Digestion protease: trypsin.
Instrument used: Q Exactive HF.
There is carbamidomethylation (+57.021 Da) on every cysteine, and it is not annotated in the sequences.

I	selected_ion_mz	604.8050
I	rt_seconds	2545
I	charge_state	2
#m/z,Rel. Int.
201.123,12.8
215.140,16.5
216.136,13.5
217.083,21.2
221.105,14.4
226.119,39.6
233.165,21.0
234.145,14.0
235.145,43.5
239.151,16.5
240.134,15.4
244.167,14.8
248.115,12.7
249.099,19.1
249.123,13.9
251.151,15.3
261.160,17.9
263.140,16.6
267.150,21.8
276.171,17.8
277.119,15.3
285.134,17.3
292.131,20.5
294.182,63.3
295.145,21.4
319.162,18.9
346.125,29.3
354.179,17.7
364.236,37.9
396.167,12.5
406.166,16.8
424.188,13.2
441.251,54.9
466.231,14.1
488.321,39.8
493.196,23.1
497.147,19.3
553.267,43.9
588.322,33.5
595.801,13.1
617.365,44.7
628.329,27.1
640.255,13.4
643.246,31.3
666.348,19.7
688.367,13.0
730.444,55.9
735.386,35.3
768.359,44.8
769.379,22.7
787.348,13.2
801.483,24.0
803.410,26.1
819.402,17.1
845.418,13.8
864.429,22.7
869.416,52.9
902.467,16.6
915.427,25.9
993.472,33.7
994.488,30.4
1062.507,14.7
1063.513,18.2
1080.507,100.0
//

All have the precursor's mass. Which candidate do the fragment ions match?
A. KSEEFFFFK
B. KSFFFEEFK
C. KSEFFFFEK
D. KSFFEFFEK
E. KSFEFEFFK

Option A: KSEEFFFFK. Count of matched b and y ions: 11 for A, 6 for B, 5 for C, 4 for D and 8 for E.

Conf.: 99%
Peak identities: 294.182 is y2, 441.251 is y3, 588.322 is y4, 735.386 is y5, 864.429 is y6, 993.472 is y7, 1080.507 is y8, 216.136 is b2, 768.359 is b6, 915.427 is b7, 1062.507 is b8, 276.171 is y2-H2O, 595.801 is p-H2O++, 346.125 is int SEE, 406.166 is int EEF, 424.188 is int EFF, 493.196 is int SEEF, 1063.513 is b8 isotope